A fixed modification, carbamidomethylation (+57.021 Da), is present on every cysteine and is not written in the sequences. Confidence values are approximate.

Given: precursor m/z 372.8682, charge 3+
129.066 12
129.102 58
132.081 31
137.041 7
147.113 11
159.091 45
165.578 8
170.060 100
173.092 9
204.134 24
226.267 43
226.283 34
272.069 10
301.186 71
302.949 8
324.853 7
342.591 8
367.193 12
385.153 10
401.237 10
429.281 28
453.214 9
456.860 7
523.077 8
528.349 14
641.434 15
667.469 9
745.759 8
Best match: WECLVKPGK
Estimated probability: 99%
Formula: C51H81N13O13S
Monoisotopic mass: 1115.5798 Da
Precursor mass error: +2.7 ppm
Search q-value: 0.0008
Measured neutral mass: 1115.583 Da
Order not shown by the fragments: W1-E2
Assigned peaks: y_1 at 147.113; y_2 at 204.134; y_3 at 301.186; y_4 at 429.281; y_5 at 528.349; y_6 at 641.434; y_7^2+ at 401.237; y_1-H2O at 129.102; parent-NH3^3+ at 367.193; immonium W at 159.091

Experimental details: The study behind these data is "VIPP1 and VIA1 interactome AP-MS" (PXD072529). The study's record names Synechocystis sp. PCC 6803 and Chlamydomonas reinhardtii. Proteolysis was carried out with trypsin. Fragmentation technique: HCD.